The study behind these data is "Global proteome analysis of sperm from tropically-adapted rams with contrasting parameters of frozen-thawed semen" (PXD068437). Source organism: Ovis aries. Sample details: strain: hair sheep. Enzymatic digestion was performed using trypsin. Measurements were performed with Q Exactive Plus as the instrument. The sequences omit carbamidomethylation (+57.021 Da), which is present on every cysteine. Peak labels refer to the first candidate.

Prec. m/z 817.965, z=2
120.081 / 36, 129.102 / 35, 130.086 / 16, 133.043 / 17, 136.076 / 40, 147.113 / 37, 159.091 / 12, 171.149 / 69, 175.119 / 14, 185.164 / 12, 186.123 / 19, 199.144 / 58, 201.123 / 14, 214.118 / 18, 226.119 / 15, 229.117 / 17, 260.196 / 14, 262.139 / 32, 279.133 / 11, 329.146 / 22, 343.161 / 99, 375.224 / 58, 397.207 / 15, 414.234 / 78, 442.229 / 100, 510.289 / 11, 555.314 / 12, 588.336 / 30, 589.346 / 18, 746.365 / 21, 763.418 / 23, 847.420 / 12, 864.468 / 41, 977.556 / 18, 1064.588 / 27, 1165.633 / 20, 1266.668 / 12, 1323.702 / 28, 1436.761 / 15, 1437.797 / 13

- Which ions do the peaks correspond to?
  147.113,y1 +K
260.196,y2 +I
589.346,y5 +SLE
763.418,y7 +SS
864.468,y8 +T
977.556,y9 +L
1064.588,y10 +S
1165.633,y11 +T
1266.668,y12 +T
1323.702,y13 +G
1436.761,y14 +L
199.144,b2 +VV
129.102,y1-18
130.086,y1-17
171.149,a2

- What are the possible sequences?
  VVLGTTSLTSSSLEIK 0.99

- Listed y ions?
  y1, y2, y5, y7, y8, y9, y10, y11, y12, y13 and y14.

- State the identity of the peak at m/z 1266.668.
  The peak at m/z 1266.668 is assigned to y12, which represents the last 12 residues (TTSLTSSSLEIK), charge 1+.

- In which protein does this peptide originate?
  Serine protease 55 (PRSS55, A0AC11B4T2), residues 89 to 104.

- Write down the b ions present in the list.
  b2.